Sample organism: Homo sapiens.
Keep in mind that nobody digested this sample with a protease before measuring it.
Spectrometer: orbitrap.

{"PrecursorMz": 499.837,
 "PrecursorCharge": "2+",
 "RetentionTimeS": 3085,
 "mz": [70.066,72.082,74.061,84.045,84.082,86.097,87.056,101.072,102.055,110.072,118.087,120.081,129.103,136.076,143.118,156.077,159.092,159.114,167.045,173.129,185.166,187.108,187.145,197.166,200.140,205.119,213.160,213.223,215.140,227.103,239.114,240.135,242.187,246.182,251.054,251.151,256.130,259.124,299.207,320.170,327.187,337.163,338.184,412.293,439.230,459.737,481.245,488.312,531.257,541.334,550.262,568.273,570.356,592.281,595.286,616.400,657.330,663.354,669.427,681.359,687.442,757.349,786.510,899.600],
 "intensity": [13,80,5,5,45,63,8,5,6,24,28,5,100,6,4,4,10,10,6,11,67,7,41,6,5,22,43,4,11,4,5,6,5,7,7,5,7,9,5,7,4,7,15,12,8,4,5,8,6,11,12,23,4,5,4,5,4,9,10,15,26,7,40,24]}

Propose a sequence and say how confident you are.
VLVAKIEKV
Reliability: 0.99

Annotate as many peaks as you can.
72.082 -> imm. V, 84.045 -> imm. E-18, 84.082 -> imm. K-17, 86.097 -> imm. L/I, 102.055 -> imm. E, 118.087 -> y1, 185.166 -> a2, 200.140 -> int(AK), 213.160 -> b2, 242.187 -> int(KI), 246.182 -> y2, 299.207 -> int(VAK), 412.293 -> int(LVAK), 488.312 -> y4, 616.400 -> y5, 669.427 -> y6-18, 687.442 -> y6, 786.510 -> y7, 899.600 -> y8